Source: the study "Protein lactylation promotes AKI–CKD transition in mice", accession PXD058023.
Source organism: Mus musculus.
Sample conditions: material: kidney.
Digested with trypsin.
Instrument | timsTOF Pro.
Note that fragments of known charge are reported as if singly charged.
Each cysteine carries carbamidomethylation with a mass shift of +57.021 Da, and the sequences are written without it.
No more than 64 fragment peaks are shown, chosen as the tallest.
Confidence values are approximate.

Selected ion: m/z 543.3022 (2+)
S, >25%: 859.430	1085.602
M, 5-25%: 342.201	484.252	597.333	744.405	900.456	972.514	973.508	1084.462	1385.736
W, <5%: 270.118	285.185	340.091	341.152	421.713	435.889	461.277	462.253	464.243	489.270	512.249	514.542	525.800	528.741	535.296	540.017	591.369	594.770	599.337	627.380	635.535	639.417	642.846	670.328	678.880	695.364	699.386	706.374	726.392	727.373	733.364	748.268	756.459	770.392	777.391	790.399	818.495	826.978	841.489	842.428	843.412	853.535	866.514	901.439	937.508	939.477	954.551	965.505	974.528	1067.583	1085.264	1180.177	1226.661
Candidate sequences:
1. LLDFIK(hib)HN (0.90)
Molecular formula: C51H80N12O14
Calculated monoisotopic mass: 1084.5917 Da
Precursor mass error: -1.7 ppm
Matched intensity: 69%
Cleavages seen: 6 of 7
Species: Mus musculus
Observed mass: 1084.590 Da
Peak assignments: 270.118 -> y2; 342.201 -> b3; 461.277 -> a4; 484.252 -> y3; 489.270 -> b4; 597.333 -> y4; 727.373 -> y5-NH3; 744.405 -> y5; 859.430 -> y6; 972.514 -> y7; 1085.602 -> parent